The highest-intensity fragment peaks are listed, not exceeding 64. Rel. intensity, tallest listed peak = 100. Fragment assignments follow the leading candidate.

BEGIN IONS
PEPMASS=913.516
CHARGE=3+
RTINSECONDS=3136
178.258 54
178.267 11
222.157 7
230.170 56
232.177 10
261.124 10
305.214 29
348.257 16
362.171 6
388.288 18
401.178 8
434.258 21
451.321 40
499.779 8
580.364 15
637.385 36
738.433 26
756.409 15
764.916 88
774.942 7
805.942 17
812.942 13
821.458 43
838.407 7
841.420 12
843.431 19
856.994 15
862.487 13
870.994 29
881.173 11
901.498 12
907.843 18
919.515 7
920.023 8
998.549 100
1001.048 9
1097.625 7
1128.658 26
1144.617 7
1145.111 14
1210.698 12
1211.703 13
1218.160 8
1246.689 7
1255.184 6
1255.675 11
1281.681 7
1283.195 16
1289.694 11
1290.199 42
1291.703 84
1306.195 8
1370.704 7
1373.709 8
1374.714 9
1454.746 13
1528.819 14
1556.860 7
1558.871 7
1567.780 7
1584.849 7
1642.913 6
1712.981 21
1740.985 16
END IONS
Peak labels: y1 +K(+304.21) = 451.321; y2 +E = 580.364; y3 +G = 637.385; y4 +T = 738.433; y5 +Y = 901.498; y6 +P = 998.549; y6^2+ = 499.779; y7 +V = 1097.625; y8 +L = 1210.698; y11^2+ +RED = 805.942; b1 +(+304.21)-E = 434.258; b4 +FK(+304.21)D = 1128.658; b7 +RED = 1528.819; b7^2+ = 764.916; b8^2+ +L = 821.458; b9 +V = 1740.985; b9^2+ = 870.994; b10^2+ +P = 919.515; b11^2+ +Y = 1001.048; b14^2+ +TGE = 1144.617; b7-NH3^2+ = 756.409; b8-NH3^2+ = 812.942; b9-NH3^2+ = 862.487; a9 = 1712.981; precursor-NH3^3+ = 907.843; int PY = 261.124; int PYT = 362.171; int DRE = 401.178; cleaved tag = 305.214; b10^2+ iso1 = 920.023; b14^2+ iso1 = 1145.111; y8 iso1 = 1211.703
Putative peptide: (+304.21)-EFK(+304.21)DREDLVPYTGEK(+304.21) (99%)
Mods: a TMTpro tag on the N-terminus, a TMTpro tag on K3 and a TMTpro tag on K15 | Formula: C105[13C]21H199N23[15N]6O37 | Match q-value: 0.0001 | From protein: Tropomodulin-1 (Tmod1, P49813) | Residues: 77-91

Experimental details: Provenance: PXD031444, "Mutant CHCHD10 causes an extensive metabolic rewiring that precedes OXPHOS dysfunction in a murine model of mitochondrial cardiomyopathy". Organism of origin: Mus musculus. Proteins were digested with trypsin. The measurements used Orbitrap Fusion Lumos as the mass spectrometer and HCD for fragmentation.